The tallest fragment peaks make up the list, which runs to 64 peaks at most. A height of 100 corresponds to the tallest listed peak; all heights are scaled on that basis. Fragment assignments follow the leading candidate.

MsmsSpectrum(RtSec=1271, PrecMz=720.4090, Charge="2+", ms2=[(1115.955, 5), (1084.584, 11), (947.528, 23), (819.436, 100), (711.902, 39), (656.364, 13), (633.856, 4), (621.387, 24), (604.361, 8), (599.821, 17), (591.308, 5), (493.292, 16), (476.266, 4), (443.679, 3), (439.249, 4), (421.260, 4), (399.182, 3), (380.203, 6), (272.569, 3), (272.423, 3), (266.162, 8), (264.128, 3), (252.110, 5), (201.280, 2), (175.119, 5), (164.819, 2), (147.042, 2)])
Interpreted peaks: y1 +R (175.119); y3 +FV (421.260); y7 (819.436); y8 +K (947.528); y9 +H (1084.584); y10++ +N (599.821); y11++ +L (656.364); b4 (493.292); b5 +K (621.387); y10-NH3++ (591.308); b4-NH3 (476.266); b5-NH3 (604.361); prec-NH3++ (711.902); internal NH (252.110); internal HK (266.162); internal NHK (380.203)
Ranking:
1. KLNHKPTAEFVR, almost certain
Modifications: none | Theoretical neutral mass: 1438.8045 Da | Share of listed intensity explained: 89% | Cleavages seen: 7 of 11 | Order not shown by the fragments: P6-E9, F10-V11

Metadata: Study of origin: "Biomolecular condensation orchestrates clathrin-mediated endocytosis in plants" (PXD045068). The sample originates from Arabidopsis thaliana. Experimental condition: strain: PSB-D; material: cell suspension culture. Peptides were generated by digestion with trypsin. Data were collected on Q Exactive.